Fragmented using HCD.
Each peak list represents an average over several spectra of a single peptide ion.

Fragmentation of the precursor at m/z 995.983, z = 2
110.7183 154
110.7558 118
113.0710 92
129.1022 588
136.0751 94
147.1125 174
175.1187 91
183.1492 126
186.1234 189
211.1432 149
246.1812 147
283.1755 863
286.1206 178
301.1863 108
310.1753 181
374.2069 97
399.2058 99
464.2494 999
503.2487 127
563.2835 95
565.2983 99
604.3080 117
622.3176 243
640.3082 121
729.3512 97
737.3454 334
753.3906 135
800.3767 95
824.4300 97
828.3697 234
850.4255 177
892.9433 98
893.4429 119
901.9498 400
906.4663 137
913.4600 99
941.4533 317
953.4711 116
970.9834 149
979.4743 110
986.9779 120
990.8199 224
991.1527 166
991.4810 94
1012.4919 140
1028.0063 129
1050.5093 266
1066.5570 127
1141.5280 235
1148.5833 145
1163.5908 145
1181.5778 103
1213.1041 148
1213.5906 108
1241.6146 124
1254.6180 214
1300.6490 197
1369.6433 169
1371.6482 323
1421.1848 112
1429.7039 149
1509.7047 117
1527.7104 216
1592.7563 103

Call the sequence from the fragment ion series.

For precursor m/z 995.983 and charge 2+: neutral mass 1989.951 Da.

The y ladder begins at 19.018 (water plus a proton) and is read from the C-terminus:
y2 310.1753: +291.1575 = possibly K + Y (order not shown)
y4 464.2494: +154.0741 = possibly G + P (order not shown)
y5 565.2983: +101.0489 = T
y6 622.3176: +57.0193 = G
y7 737.3454: +115.0278 = a mass that would fit D
y8 850.4255: +113.0801 = L/I
y9 979.4743: +129.0488 = E
y10 1050.5093: +71.0350 = A
y11 1163.5908: +113.0815 = L/I
y12 1300.6490: +137.0582 = H
y13 1429.7039: +129.0549 = E
y14 1592.7563: +163.0524 = Y
Mass difference, last y ion to MH+: 398.20 = a gap that this step does not resolve

From the N-terminus, the b series, with one proton (1.007) as its origin:
b? 286.1206: +285.1133 = a gap that this step does not resolve
b? 399.2058: +113.0852 = L/I
b? 828.3697: +429.1639 = a gap that this step does not resolve
b? 941.4533: +113.0836 = L/I
b? 1012.4919: +71.0386 = A
b? 1141.5280: +129.0361 = E
b? 1254.6180: +113.0900 = L/I
b? 1369.6433: +115.0253 = a mass that would fit D
b? 1527.7104: +158.0671 = possibly A + S, or G + T (order not shown)

The steps fix [gap 285.1133]LYEHLAEL[gap 115.0253]GT[gap 154.0741][gap 291.1575], where a mass stands for residues that they leave open. Mass does not tell L from I, so L stands for either.

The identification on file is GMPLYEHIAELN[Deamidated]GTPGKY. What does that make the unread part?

285.1133: GMP, 285.115 by calculation
115.0253: N[Deamidated], 115.027 by calculation
154.0741: PG, 154.074 by calculation
291.1575: KY, 291.158 by calculation
Total: 1989.951 Da calculated, 1989.951 Da from the precursor.

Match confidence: 0.99
Fragment ions: 464.2494 y4, 283.1755 int(PGK), 901.9498 y16^2+, 737.3454 y7, 941.4533 b8, 1050.5093 y10, 622.3176 y6, 1141.5280 b10, 828.3697 b7, 1527.7104 b14, 1254.6180 b11, 1300.6490 y12, 186.1234 int(GK), 310.1753 y2, 286.1206 b3, 850.4255 y8, 1369.6433 b12, 1429.7039 y13, 211.1432 int(PL), 1163.5908 y11, 1012.4919 b9, 753.3906 int(PLYEHI), 503.2487 int(PLYE), 183.1492 int(PL-CO), 640.3082 int(PLYEH), 986.9779 parent-H2O^2+, 893.4429 y16-NH3^2+, 604.3080 y6-H2O, 1509.7047 b14-H2O, 979.4743 y9, 1592.7563 y14, 399.2058 b4, 565.2983 y5, 913.4600 a8, 892.9433 y16-H2O^2+, 374.2069 int(PLY), 800.3767 a7, 136.0751 imm. Y